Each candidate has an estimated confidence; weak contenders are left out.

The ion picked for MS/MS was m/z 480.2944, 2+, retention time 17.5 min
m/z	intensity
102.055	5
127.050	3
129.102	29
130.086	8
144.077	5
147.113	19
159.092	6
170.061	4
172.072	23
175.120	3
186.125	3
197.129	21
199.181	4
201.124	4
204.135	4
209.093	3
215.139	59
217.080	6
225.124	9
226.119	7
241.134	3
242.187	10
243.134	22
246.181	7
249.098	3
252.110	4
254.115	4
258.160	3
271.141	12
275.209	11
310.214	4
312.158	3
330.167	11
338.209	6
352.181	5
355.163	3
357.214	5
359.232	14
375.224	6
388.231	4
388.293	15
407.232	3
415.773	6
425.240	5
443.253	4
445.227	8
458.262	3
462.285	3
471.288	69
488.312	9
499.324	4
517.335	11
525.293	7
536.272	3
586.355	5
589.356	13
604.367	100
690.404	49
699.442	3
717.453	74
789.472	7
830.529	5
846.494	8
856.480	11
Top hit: ELISELKK 98%
Formula: C43H78N10O14 | Calculated monoisotopic mass: 958.5699 Da | Share of listed intensity explained: 65%
Annotated peaks:
y(1)	147.113
y(2)	275.209
y(3)	388.293
y(4)	517.335
y(5)	604.367
y(6)	717.453
y(6)(2+)	359.232
y(7)	830.529
y(7)(2+)	415.773
b(2)	243.134
b(4)	443.253
y(1)-H2O	129.102
y(1)-NH3	130.086
y(4)-H2O	499.324
y(5)-H2O	586.355
y(6)-H2O	699.442
b(2)-H2O	225.124
b(3)-H2O	338.209
b(4)-H2O	425.240
a(1)	102.055
a(2)	215.139
precursor-H2O(2+)	471.288
int(IS)	201.124
int(LK)	242.187
int(ISE-H2O)	312.158
int(ISE)	330.167
int(SELK)	458.262
Looks chimeric with: NGVTTIEVK, 2+, precursor 480.77. Ions: b(2) 172.072, y(2) 246.181, b(3) 271.141, y(3) 375.224, y(4) 488.312, y(5) 589.356, y(6) 690.404, y(7) 789.472, y(8) 846.494

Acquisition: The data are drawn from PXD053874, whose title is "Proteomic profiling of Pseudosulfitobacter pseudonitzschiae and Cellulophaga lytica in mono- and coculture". The study's record names Cellulophaga lytica and Pseudosulfitobacter pseudonitzschiae. Sample details: material: cells from agar colonies; medium: RMAR agar (1.2% agar). enzyme=trypsin. Recorded with HCD fragmentation (instrument: Orbitrap Exploris 480).